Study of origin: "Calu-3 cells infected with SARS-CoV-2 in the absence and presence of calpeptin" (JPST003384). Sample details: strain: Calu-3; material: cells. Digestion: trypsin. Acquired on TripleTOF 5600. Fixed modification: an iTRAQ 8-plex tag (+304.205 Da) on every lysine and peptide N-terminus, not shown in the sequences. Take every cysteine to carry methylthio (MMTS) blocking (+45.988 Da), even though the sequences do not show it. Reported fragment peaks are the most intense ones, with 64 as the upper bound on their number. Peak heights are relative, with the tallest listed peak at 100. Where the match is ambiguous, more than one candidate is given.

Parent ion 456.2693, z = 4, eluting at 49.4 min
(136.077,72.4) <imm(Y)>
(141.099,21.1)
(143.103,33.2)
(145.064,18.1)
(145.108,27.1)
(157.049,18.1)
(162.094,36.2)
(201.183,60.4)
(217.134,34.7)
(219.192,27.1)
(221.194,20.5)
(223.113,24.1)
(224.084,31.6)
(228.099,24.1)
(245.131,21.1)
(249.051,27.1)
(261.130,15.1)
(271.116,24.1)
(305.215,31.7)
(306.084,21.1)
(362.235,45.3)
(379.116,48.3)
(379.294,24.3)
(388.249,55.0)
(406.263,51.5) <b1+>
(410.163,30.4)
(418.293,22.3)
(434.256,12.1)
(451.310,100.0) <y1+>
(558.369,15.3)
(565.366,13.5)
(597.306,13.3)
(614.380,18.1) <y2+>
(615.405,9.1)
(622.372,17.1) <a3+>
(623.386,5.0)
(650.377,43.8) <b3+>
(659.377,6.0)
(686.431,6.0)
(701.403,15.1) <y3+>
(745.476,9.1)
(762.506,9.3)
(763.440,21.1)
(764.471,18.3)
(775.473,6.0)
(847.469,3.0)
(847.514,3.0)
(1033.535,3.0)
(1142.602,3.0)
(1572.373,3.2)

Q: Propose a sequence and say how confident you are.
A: TPFLLSGTSYK
Conf.: 98%
Runners-up: none found

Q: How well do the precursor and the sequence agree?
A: Calculated m/z 456.2697 implies an error of -0.9 ppm.

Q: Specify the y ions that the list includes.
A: y1, y2 and y3.